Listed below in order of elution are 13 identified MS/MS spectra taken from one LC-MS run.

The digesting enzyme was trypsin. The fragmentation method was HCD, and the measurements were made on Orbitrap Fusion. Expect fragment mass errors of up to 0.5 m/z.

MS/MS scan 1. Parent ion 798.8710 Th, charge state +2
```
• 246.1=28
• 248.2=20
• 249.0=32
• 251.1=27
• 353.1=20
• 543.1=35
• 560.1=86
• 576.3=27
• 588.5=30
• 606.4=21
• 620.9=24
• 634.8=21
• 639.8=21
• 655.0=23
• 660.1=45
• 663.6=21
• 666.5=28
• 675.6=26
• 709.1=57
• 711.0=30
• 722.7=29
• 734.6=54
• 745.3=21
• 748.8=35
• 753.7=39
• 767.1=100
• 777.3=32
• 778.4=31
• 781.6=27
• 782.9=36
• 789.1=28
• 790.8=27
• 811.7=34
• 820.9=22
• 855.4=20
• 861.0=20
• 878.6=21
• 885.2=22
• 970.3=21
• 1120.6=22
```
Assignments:
* 248.2 = y2 +TK
* 663.6 = y6
* 777.3 = y7 +N
* 748.8 = y13++
* 249.0 = b2 +TF
* 1120.6 = b10
Proposed peptide: TFATM[Oxidation]DHNVSTQTK
ID confidence: 0.99
Modified residues: oxidation on M5

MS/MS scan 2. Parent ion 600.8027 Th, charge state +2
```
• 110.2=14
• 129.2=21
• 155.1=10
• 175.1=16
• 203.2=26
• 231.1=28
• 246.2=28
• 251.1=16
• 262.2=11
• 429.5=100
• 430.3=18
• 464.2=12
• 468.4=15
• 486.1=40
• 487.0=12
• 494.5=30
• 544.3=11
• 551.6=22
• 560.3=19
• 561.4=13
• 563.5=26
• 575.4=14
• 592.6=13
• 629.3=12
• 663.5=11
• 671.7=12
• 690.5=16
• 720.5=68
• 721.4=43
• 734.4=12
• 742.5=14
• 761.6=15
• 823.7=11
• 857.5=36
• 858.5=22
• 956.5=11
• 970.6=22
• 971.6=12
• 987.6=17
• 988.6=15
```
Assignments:
* 175.1 = y1 +R
* 560.3 = y5
* 720.5 = y7 +GC
* 857.5 = y8 +H
* 429.5 = y8++
* 970.6 = y9 +L
* 486.1 = y9++
* 551.6 = y10++ +M
* 231.1 = b2 +VM
* 742.5 = b7
* 203.2 = a2
* 110.2 = immonium H
* 858.5 = y8 M+1
* 971.6 = y9 M+1
Proposed peptide: VMLHGCTIGNR
ID confidence: 0.90

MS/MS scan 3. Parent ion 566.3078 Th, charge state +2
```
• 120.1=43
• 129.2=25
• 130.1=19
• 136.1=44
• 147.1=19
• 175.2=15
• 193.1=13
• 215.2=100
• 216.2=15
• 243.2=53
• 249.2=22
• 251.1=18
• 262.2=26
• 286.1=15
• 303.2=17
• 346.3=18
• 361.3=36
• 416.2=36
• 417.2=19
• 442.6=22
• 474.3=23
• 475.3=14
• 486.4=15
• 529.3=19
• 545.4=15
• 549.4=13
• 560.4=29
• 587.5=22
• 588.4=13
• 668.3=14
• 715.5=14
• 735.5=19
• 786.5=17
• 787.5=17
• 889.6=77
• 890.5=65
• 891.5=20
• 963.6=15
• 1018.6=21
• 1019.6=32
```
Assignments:
* 147.1 = y1 +K
* 262.2 = y2 +D
* 361.3 = y3 +V
* 474.3 = y4 +I
* 587.5 = y5 +L
* 715.5 = y6 +Q
* 786.5 = y7 +A
* 889.6 = y8 +C
* 1018.6 = y9 +E
* 243.2 = b2 +LE
* 346.3 = b3 +C
* 417.2 = b4 +A
* 545.4 = b5 +Q
* 129.2 = y1-H2O
* 215.2 = a2
Proposed peptide: LECAQLIVDK
ID confidence: 0.90

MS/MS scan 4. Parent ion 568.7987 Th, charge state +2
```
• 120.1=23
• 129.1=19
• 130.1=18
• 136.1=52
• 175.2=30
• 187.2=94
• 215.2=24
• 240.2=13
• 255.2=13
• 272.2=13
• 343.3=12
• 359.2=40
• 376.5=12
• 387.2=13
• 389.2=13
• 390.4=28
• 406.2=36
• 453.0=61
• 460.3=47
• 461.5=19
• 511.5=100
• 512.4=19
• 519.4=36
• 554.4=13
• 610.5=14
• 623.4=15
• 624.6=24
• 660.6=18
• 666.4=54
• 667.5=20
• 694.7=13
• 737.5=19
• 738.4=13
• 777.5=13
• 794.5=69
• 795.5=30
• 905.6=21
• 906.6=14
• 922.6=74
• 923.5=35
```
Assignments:
* 175.2 = y1 +R
* 406.2 = y3 +CQ
* 519.4 = y4 +L
* 666.4 = y5 +F
* 794.5 = y6 +Q
* 922.6 = y7 +Q
* 215.2 = b2 +TL
* 343.3 = b3 +Q
* 389.2 = y3-NH3
* 777.5 = y6-NH3
* 905.6 = y7-NH3
* 187.2 = a2
* 120.1 = immonium F
* 667.5 = y5 M+1
* 795.5 = y6 M+1
* 906.6 = y7-NH3 M+1
* 923.5 = y7 M+1
Proposed peptide: TLQQFLCQR
ID confidence: 0.90

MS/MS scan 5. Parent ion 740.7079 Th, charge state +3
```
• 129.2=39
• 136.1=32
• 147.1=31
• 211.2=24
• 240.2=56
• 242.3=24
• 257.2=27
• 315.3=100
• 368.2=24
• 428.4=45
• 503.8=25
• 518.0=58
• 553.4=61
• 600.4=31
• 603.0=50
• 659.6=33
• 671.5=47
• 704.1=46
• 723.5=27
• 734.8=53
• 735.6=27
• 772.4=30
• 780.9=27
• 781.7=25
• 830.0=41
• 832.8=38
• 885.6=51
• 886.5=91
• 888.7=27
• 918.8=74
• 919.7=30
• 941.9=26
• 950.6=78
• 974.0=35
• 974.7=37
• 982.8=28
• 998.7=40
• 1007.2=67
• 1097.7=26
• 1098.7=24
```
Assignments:
* 147.1 = y1 +K
* 315.3 = y3 +PA
* 428.4 = y4 +L
* 600.4 = y6 +GD
* 671.5 = y7 +A
* 885.6 = y9 +TL
* 998.7 = y10 +I
* 1097.7 = y11 +V
* 780.9 = y16++
* 832.8 = y17++ +C
* 918.8 = y19++ +GD
* 982.8 = y20++ +Q
* 257.2 = b2 +QQ
* 129.2 = y1-H2O
* 723.5 = y15-H2O++
* 240.2 = b2-NH3
* 368.2 = b3-NH3
* 553.4 = b11-H2O++
* 603.0 = b12-H2O++
* 734.8 = precursor-H2O+++
Proposed peptide: QQQGDCPTGHAVITLAGDLPAK
ID confidence: 0.90

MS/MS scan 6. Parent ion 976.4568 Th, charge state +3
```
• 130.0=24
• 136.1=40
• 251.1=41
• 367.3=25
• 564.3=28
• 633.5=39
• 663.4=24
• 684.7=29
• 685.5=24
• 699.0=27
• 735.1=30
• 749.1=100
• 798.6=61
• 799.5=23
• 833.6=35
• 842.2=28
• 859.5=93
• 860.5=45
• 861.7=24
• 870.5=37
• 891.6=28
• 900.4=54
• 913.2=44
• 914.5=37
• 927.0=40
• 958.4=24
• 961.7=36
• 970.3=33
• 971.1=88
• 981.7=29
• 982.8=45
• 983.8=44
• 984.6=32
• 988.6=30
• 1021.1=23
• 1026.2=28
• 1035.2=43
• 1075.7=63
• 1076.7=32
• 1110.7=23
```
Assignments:
* 564.3 = y6
* 663.4 = y7 +V
* 859.5 = y9 +PV
* 988.6 = y10 +E
* 1075.7 = y11 +S
* 900.4 = y18++
* 914.5 = b8
* 633.5 = b11++ +TIH
* 749.1 = b13++ +CQ
* 798.6 = b14++ +V
* 842.2 = b15++ +S
* 870.5 = b16++ +G
* 927.0 = b17++ +L
* 1035.2 = b19++ +SE
* 891.6 = y18-H2O++
* 1110.7 = b10-H2O
* 961.7 = b18-H2O++
* 1026.2 = b19-H2O++
* 367.3 = a4
* 860.5 = y9 M+1
* 1076.7 = y11 M+1
Proposed peptide: GEAHDQEFTIHCQVSGLSEPVVGTGSSR
ID confidence: 0.90

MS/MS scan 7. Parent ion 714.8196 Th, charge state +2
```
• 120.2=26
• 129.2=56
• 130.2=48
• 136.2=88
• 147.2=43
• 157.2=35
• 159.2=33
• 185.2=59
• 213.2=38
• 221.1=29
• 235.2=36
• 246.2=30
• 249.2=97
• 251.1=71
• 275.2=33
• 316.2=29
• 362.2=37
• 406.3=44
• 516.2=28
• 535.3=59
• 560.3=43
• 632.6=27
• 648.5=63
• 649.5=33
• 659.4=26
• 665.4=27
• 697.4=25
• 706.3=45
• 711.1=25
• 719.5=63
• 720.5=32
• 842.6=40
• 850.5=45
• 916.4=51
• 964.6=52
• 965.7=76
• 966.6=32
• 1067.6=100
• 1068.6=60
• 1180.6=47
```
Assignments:
* 147.2 = y1 +K
* 275.2 = y3 +GA
* 406.3 = y4 +M
* 535.3 = y5 +E
* 648.5 = y6 +I
* 719.5 = y7 +A
* 850.5 = y8 +M
* 964.6 = y9 +N
* 1067.6 = y10 +C
* 1180.6 = y11 +L
* 249.2 = b2 +M[+15.9949]T
* 362.2 = b3 +L
* 129.2 = y1-H2O
* 632.6 = y12-H2O++
* 120.2 = a1
* 221.1 = a2
* 649.5 = y6 M+1
* 720.5 = y7 M+1
* 1068.6 = y10 M+1
Proposed peptide: M[+15.9949]TLCNMAIEMGAK
ID confidence: 0.90

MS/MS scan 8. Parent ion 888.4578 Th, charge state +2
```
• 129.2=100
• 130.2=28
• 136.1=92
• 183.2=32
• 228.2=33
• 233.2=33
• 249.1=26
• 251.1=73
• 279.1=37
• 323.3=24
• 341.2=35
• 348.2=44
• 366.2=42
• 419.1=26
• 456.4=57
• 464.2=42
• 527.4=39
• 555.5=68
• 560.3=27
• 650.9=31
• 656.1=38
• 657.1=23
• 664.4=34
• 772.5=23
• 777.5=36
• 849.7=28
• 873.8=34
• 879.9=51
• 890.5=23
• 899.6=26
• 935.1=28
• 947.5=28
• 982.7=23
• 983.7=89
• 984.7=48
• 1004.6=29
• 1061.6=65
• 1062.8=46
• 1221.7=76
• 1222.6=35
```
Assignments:
* 464.2 = y4
* 664.4 = y6 +AE
* 777.5 = y7 +L
* 890.5 = y8 +I
* 947.5 = y9 +G
* 1004.6 = y10 +G
* 1061.6 = y11 +G
* 1221.7 = y13 +GC
* 341.2 = b3 +KVL
* 456.4 = b4 +D
* 555.5 = b5 +V
* 772.5 = b8 +GCG
* 323.3 = b3-H2O
* 982.7 = b11-NH3
* 527.4 = a5
* 228.2 = b2 or y2-H2O
* 879.9 = precursor-H2O++
* 1062.8 = y11 M+1
* 1222.6 = y13 M+1
Proposed peptide: KVLDVGCGGGILAESMAR
ID confidence: 0.90

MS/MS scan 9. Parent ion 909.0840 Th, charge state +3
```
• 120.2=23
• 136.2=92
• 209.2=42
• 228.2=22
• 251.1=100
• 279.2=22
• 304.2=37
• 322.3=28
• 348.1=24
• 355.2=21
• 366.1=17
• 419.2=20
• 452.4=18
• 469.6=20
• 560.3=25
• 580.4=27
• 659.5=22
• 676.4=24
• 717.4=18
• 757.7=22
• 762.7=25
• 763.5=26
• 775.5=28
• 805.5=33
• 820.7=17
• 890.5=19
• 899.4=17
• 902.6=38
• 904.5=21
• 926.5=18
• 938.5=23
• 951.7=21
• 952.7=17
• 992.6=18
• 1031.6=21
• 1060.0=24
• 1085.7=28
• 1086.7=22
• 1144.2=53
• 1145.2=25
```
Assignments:
* 304.2 = y2 +ER
* 580.4 = y4 +LY
* 717.4 = y5 +H
* 902.6 = y7 +NA
* 1031.6 = y8 +E
* 209.2 = b2 +HA
* 322.3 = b3 +L
* 419.2 = b4 +P
* 676.4 = b6 +EQ
* 775.5 = b7 +V
* 938.5 = b8 +Y
* 1085.7 = b9 +F
* 659.5 = b6-NH3
* 120.2 = immonium F
* 136.2 = immonium Y
* 1086.7 = b9 M+1
Proposed peptide: HALPEQVYFVCYDEENAHLYER
ID confidence: 0.90

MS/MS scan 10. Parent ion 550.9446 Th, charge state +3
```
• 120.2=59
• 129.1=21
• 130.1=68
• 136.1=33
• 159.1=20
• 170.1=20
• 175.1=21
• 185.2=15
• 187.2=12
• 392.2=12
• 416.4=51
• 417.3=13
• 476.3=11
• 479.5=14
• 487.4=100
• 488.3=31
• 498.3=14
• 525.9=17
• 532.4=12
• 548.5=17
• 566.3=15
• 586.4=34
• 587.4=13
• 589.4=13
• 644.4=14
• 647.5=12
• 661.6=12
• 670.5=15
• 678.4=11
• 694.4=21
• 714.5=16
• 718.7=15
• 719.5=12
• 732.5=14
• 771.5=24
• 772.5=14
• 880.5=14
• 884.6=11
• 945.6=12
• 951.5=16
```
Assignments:
* 175.1 = y1 +R
* 416.4 = y4 +GAL
* 487.4 = y5 +A
* 586.4 = y6 +V
* 714.5 = y8 +GA
* 771.5 = y9 +G
* 945.6 = y11 +SS
* 187.2 = b2 +EG
* 880.5 = b9
* 159.1 = a2
* 678.4 = a7
* 120.2 = immonium F
* 417.3 = y4 M+1
* 488.3 = y5 M+1
* 587.4 = y6 M+1
* 772.5 = y9 M+1
Proposed peptide: EGIFCGVSSGGAVAGALR
ID confidence: 0.90

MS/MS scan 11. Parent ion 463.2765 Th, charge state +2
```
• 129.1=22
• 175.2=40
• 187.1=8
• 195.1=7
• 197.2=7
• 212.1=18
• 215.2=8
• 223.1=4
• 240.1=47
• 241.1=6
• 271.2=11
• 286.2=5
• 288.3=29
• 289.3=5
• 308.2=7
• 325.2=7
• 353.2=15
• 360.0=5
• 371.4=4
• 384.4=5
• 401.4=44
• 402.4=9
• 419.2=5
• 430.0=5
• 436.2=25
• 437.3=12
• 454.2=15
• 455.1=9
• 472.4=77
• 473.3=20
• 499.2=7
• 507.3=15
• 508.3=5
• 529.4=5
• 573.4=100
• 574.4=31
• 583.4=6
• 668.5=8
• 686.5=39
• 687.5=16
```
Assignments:
* 175.2 = y1 +R
* 288.3 = y2 +I
* 401.4 = y3 +L
* 472.4 = y4 +A
* 573.4 = y5 +T
* 686.5 = y6 +L
* 240.1 = b2 +[Gln->pyro-Glu]-QQ
* 353.2 = b3 +L
* 454.2 = b4 +T
* 271.2 = y2-NH3
* 384.4 = y3-NH3
* 668.5 = y6-H2O
* 223.1 = b2-NH3
* 436.2 = b4-H2O
* 507.3 = b5-H2O
* 212.1 = a2
* 325.2 = a3
* 402.4 = y3 M+1
* 473.3 = y4 M+1
* 574.4 = y5 M+1
* 687.5 = y6 M+1
Proposed peptide: [Gln->pyro-Glu]-QQLTALIR
ID confidence: 0.99
Modified residues: cyclisation to pyroglutamate on the N-terminus

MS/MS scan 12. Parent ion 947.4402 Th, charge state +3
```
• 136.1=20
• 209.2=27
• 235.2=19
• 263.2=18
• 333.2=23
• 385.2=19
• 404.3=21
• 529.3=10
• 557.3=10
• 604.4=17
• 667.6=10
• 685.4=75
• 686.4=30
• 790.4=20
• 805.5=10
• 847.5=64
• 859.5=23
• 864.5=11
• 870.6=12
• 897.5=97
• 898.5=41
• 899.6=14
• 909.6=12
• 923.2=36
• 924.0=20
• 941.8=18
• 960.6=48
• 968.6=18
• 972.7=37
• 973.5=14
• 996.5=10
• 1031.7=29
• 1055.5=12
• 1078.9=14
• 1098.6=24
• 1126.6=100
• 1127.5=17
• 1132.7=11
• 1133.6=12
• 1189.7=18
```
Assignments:
* 685.4 = y6
* 897.5 = y8 +PD
* 996.5 = y9 +V
* 1133.6 = y10 +H
* 859.5 = y22+++
* 209.2 = b2 +HA
* 557.3 = b5 +GQY
* 870.6 = b8 +DVV
* 923.2 = b16++
* 972.7 = b17++ +V
* 1078.9 = b19++ +PD
* 941.8 = precursor-H2O+++
* 136.1 = immonium Y
* 686.4 = y6 M+1
* 898.5 = y8 M+1
Proposed peptide: HAGQYDVVTCMEMLEHVPDPQSVVR
ID confidence: 0.90

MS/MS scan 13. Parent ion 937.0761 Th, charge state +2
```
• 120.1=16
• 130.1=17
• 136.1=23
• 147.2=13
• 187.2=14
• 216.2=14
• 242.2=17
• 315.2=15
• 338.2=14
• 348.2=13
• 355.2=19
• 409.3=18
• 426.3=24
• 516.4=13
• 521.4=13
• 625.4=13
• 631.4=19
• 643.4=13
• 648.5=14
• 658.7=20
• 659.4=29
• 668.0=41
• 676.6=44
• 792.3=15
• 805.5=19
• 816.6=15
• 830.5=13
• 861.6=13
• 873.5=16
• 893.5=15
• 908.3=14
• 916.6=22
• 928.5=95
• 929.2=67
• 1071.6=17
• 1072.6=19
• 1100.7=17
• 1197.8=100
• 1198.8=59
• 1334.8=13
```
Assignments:
* 916.6 = y8
* 1100.7 = y10 +AL
* 1197.8 = y11 +P
* 1334.8 = y12 +H
* 668.0 = y12++
* 242.2 = b2 +QL
* 355.2 = b3 +L
* 426.3 = b4 +A
* 676.6 = b6 +LH
* 338.2 = b3-NH3
* 409.3 = b4-NH3
* 521.4 = b5-H2O
* 659.4 = b6-NH3
* 648.5 = a6
* 816.6 = y15++ or a8
* 928.5 = precursor-H2O++
* 120.1 = immonium F
* 1198.8 = y11 M+1
Proposed peptide: QLLALHPALPVLFLTAR
ID confidence: 0.99
Modified residues: none